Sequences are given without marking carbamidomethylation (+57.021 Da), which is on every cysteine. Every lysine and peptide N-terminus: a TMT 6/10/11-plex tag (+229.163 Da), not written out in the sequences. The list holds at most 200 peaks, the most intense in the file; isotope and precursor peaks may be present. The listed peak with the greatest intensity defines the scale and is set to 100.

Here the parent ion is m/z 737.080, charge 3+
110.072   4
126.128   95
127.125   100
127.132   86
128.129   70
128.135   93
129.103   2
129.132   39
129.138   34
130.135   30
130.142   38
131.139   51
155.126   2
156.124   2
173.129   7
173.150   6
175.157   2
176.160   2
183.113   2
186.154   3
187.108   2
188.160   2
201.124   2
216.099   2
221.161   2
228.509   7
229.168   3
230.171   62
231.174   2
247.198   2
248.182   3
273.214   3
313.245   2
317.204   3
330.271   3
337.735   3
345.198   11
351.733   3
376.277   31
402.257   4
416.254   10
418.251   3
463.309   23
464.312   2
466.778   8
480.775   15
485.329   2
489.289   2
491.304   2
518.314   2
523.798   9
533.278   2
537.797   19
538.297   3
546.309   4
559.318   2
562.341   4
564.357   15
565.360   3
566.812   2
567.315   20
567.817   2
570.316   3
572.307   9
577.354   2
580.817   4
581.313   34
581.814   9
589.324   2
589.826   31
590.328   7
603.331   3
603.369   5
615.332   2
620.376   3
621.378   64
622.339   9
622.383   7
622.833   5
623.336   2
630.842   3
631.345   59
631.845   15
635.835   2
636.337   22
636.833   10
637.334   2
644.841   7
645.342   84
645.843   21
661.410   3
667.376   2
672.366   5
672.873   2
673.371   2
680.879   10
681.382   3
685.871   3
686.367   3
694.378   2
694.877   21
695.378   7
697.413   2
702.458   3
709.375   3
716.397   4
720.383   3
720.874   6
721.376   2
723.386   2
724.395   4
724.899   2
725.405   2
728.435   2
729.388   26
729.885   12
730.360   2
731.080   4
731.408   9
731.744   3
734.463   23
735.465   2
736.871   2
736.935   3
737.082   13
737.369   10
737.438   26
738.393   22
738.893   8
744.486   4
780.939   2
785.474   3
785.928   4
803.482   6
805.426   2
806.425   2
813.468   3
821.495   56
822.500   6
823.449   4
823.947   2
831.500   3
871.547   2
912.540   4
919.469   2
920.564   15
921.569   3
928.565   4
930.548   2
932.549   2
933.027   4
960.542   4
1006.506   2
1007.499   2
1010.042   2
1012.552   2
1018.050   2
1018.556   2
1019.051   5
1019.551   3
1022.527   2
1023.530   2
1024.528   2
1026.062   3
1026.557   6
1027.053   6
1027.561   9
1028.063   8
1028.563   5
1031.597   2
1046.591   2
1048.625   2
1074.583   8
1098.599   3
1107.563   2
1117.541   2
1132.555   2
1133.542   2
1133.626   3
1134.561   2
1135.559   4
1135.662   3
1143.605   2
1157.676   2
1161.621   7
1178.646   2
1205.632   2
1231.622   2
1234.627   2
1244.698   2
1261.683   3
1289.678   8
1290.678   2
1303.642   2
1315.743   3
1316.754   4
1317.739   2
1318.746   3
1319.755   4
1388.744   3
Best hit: DKEENSQVSLGTSK
Posterior probability: 99%
Share of listed intensity explained: 72%
Cleavages seen: 13 of 13
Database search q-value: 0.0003
Precursor neutral mass: 2208.218 Da
Assignments:
m/z 127.125: reporter ion
m/z 126.128: reporter ion
m/z 128.135: reporter ion
m/z 127.132: reporter ion
m/z 645.342: b7++
m/z 128.129: reporter ion
m/z 621.378: y4
m/z 230.171: intact tag
m/z 821.495: y6
m/z 131.139: reporter ion
m/z 129.132: reporter ion
m/z 130.142: reporter ion
m/z 581.313: b6++
m/z 129.138: reporter ion
m/z 376.277: y1
m/z 130.135: reporter ion
m/z 729.388: b9-H2O++
m/z 734.463: y5
m/z 463.309: y2
m/z 636.337: b7-H2O++
m/z 694.877: b8++
m/z 645.843: b7++ M+1
m/z 537.797: b5++
m/z 564.357: y3
m/z 480.775: b4++
m/z 920.564: y7
m/z 737.082: precursor+++
m/z 729.885: b9-H2O++ M+1
m/z 345.198: b1
m/z 636.833: b7-H2O++ M+1
m/z 416.254: b3++
m/z 581.814: b6++ M+1
m/z 572.307: b6-H2O++
m/z 731.408: precursor-NH3+++
m/z 1074.583: b5
m/z 1289.678: b7
m/z 1161.621: b6
m/z 695.378: b8++ M+1
m/z 173.129: int. SL-CO
m/z 622.383: y4 M+1
m/z 822.500: y6 M+1
m/z 803.482: y6-H2O
m/z 603.369: y4-H2O
m/z 933.027: y13++
m/z 731.080: precursor-H2O+++
m/z 785.928: b10-H2O++
m/z 823.449: b11++
m/z 960.542: b4
m/z 317.204: a1
m/z 1135.662: y9
m/z 921.569: y7 M+1
m/z 538.297: b5++ M+1
m/z 351.733: b2++
m/z 1388.744: b8
m/z 831.500: b3
m/z 1133.626: a6
m/z 702.458: b2
m/z 1261.683: a7
m/z 685.871: b8-H2O++
m/z 686.367: b8-H2O++ M+1
m/z 565.360: y3 M+1
m/z 731.744: precursor-NH3+++ M+1
m/z 1290.678: b7 M+1
m/z 1143.605: b6-H2O
m/z 823.947: b11++ M+1
m/z 216.099: int. SQ
m/z 1048.625: y8
m/z 231.174: intact tag M+1
m/z 1046.591: a5
m/z 183.113: int. SL-H2O
m/z 735.465: y5 M+1
m/z 932.549: a4
m/z 201.124: int. SL
m/z 187.108: int. VS
m/z 1031.597: y8-NH3
m/z 464.312: y2 M+1
m/z 637.334: b7-H2O++ M+2

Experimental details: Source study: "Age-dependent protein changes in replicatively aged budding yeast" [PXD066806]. Taxonomy: Saccharomyces cerevisiae. Recorded for this sample: strain: BY4743 (diploid); material: isolated nuclei. Cleavage enzyme: trypsin. Instrument used: Q Exactive.